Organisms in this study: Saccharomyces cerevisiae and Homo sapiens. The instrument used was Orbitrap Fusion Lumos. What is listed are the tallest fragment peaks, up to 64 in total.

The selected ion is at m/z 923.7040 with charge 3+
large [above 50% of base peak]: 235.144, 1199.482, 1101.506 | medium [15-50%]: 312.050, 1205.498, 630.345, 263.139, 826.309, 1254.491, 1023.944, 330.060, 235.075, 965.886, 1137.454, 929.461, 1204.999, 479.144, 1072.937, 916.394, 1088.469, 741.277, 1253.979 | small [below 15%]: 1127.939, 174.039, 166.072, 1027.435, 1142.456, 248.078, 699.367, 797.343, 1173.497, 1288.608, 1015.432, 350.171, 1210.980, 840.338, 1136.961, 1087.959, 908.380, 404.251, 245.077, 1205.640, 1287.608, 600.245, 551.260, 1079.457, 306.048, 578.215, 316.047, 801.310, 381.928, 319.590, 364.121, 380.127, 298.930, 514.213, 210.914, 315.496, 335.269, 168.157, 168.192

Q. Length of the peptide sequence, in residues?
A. It has 24 residues.

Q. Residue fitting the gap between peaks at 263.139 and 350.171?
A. The spacing comes out at 87.032. That corresponds to serine (S), residue mass 87.032.

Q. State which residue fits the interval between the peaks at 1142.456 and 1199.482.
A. The interval measures 57.026 and matches glycine (G), residue mass 57.021.

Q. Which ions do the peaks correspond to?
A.
404.25,y3 +KEK
630.35,y5 +PE
797.34,y6 +S[Phospho]
1027.44,y8 +TE
514.21,y8^2
1142.46,y9 +D
1199.48,y10 +G
600.25,y10^2
1136.96,y20^2
1253.98,y22^2 +SM[Oxidation]
263.14,b2 +VY
350.17,b3 +S
741.28,b6 +M[Oxidation]ED
840.34,b7 +V
699.37,y6-H3PO4
929.46,y8-H3PO4
1101.51,y10-H3PO4
551.26,y10-H3PO4^2
1287.61,y12-H3PO4
916.39,y17-H3PO4^2
1087.96,y20-H3PO4^2
1127.94,y20-H2O^2
1205.00,y22-H3PO4^2
235.14,a2
235.08,int(SM[Oxidation])
245.08,int(ED)
364.12,int(SM[Oxidation]E)
479.14,int(SM[Oxidation]ED)
1088.47,y20-H3PO4^2 13C
1137.45,y20^2 13C
1205.50,y22-H3PO4^2 13C
1254.49,y22^2 13C
1288.61,y12-H3PO4 13C

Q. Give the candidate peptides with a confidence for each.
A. VYSM[Oxidation]EDVNDADESVGDTES[Phospho]PEKEK (confidence 0.99)

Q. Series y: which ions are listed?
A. y3, y5, y6, y8, y9, y10, y20 and y22.

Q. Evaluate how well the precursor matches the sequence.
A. The calculated value is m/z 923.7038, and the resulting error is +0.2 ppm.

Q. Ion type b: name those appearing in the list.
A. b2, b3, b6 and b7.

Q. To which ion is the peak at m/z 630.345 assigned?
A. The identity of the m/z 630.345 peak is y5: the last 5 residues (PEKEK), charge 1+.